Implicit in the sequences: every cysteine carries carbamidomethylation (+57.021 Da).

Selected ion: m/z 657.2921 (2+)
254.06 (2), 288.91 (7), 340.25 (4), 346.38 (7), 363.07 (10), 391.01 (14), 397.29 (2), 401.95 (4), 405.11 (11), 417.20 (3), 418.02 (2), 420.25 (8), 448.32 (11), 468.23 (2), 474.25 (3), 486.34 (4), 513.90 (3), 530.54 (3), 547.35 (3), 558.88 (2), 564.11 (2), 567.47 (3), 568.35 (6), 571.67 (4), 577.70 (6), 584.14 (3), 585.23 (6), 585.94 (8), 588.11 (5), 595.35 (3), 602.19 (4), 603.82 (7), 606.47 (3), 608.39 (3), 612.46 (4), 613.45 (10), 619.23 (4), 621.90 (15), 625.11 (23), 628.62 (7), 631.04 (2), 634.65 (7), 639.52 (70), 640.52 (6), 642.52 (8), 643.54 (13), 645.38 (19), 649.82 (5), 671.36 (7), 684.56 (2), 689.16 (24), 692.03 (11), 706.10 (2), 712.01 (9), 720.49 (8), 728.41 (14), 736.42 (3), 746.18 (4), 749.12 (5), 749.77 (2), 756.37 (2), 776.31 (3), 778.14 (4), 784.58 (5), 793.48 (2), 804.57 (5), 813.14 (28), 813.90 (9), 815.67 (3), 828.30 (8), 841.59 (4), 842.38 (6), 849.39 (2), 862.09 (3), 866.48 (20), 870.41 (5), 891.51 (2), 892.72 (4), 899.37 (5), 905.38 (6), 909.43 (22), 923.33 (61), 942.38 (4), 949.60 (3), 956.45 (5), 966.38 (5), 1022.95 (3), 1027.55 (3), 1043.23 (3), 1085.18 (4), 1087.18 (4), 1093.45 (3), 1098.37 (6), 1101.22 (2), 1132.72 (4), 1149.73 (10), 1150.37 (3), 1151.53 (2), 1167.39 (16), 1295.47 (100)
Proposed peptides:
#1 GIGYGPGSGYGGGSGA, probability 50%
#2 GLGYGPGSGYGGGSGA, probability 50%
Neutral mass: 1312.570 Da
Peak annotations (best match): 923.33 [y12], 689.16 [b8], 625.11 [y8], 909.43 [b10], 866.48 [y11], 1167.39 [b14], 391.01 [b4], 728.41 [b9-H2O], 448.32 [b5], 405.11 [y6], 363.07 [a4], 712.01 [y9], 420.25 [a5], 905.38 [y12-H2O], 966.38 [b11], 602.19 [b7], 746.18 [b9], 584.14 [b7-H2O]

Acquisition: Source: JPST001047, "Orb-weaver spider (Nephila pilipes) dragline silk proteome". Taxonomy: Nephila pilipes. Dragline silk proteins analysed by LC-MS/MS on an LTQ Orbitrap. Recorded for this sample: material: dragline silk. Proteolysis was carried out with trypsin. The mass spectrometer used for acquisition was LTQ Orbitrap. Expect fragment mass errors of up to 0.5 m/z.